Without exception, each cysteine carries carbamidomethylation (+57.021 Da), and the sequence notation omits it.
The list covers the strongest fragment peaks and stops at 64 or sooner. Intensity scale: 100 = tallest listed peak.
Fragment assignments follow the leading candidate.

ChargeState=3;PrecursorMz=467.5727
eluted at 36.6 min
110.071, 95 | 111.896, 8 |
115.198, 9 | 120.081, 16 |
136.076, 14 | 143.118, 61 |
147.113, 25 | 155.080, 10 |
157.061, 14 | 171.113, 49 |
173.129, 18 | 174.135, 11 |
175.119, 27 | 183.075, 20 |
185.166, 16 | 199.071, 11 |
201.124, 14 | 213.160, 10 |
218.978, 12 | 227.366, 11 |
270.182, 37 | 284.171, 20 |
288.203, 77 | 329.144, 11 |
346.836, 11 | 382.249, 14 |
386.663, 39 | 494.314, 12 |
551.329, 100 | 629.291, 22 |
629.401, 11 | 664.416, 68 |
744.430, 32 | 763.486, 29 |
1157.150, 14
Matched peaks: 175.12 y1 +R, 288.20 y2 +I, 629.40 y5 +LLD, 744.43 y6 +D, 329.14 b6^2, 386.66 b7^2 +D, 110.07 imm. H
Peptide matches:
* HNGNPHDLLDIR | 0.90
PTMs: none | Backbone bonds with an ion: 4 of 11 | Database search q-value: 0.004 | Organism: Homo sapiens

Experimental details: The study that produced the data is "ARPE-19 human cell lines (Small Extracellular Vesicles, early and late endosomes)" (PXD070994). Sample source (organism): Homo sapiens. Sample details: strain: ARPE-19; material: late endosomes; genotype: wild type. The digestion used trypsin. The mass spectrometer was Q Exactive HF.